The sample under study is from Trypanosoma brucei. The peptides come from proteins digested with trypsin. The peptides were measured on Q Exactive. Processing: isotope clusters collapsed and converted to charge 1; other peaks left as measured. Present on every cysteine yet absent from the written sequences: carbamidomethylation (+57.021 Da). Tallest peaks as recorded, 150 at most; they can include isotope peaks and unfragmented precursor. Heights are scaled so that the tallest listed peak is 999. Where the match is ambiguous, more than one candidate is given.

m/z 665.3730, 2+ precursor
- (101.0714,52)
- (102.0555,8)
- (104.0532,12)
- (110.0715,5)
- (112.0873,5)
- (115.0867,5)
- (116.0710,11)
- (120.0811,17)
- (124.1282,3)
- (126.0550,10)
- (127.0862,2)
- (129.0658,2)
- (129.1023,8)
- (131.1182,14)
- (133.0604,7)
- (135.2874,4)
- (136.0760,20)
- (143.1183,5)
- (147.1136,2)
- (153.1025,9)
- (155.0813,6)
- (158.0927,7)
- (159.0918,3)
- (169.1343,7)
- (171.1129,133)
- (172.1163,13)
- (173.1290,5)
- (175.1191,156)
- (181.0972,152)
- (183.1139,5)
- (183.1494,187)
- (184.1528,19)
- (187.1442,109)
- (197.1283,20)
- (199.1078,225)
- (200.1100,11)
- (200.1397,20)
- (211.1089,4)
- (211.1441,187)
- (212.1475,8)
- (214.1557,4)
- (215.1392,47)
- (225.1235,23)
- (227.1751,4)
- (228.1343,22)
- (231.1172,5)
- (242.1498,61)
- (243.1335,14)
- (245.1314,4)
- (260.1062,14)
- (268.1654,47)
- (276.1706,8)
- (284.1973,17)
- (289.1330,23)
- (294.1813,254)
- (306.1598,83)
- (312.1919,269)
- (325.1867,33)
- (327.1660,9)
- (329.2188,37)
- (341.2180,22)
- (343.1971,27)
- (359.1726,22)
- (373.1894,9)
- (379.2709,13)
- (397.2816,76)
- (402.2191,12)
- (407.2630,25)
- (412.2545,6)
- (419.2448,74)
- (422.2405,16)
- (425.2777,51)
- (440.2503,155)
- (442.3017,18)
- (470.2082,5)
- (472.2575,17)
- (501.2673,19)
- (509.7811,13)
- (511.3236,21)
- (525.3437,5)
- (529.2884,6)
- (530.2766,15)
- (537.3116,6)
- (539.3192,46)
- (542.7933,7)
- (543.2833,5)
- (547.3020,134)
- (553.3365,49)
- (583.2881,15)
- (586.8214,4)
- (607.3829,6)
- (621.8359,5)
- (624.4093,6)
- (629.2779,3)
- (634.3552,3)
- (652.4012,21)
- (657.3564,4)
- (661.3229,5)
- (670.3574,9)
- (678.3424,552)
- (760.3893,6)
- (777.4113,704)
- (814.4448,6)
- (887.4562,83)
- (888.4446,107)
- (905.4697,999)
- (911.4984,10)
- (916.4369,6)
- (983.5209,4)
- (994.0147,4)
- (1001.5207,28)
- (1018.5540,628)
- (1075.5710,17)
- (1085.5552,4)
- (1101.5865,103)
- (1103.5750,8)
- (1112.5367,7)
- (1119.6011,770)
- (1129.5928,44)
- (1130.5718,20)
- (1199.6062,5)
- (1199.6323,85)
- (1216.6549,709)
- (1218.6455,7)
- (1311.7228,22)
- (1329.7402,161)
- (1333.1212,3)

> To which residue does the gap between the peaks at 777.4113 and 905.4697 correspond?
A residue mass of 128.0586, that of glutamine (Q), matches the observed gap of 128.0584.

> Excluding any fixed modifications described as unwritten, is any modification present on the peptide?
None.

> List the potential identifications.
LPTLQVMQLMR
Probability correct: 99%

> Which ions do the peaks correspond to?
175.12 y(1), 306.16 y(2), 419.24 y(3), 547.30 y(4), 678.34 y(5), 777.41 y(6), 905.47 y(7), 1018.55 y(8), 509.78 y(8)(2+), 1119.60 y(9), 1216.65 y(10), 211.14 b(2), 312.19 b(3), 425.28 b(4), 553.34 b(5), 652.40 b(6), 911.50 b(8), 158.09 y(1)-17, 289.13 y(2)-17, 402.22 y(3)-17, 529.29 y(4)-18, 530.28 y(4)-17, 661.32 y(5)-17, 760.39 y(6)-17, 888.44 y(7)-17, 1001.52 y(8)-17, 501.27 y(8)-17(2+), 1101.59 y(9)-18, 1199.63 y(10)-17, 294.18 b(3)-18, 407.26 b(4)-18, 183.15 a(2), 284.20 a(3), 397.28 a(4), 525.34 a(5), 624.41 a(6), 1329.74 prec, 171.11 int. PT-28, 181.10 int. PT-18, 187.14 int. TL-28, 197.13 int. TL-18, 199.11 int. PT, 200.14 int. QV-28, 214.16 int. LQ-28, 215.14 int. TL, 228.13 int. QV, 231.12 int. VM, 242.15 int. LQ, 245.13 int. LM, 260.11 int. MQ, 325.19 int. TLQ-18, 341.22 int. LQV, 343.20 int. TLQ, 359.17 int. QVM, 373.19 int. MQL, 440.25 int. PTLQ, 472.26 int. LQVM, 539.32 int. PTLQV, 670.36 int. PTLQVM, 101.07 immonium Q, 104.05 immonium M, 112.09 immonium R-17, 172.12 int. PT-28+i, 184.15 a(2)+i, 200.11 int. PT+i, 212.15 b(2)+i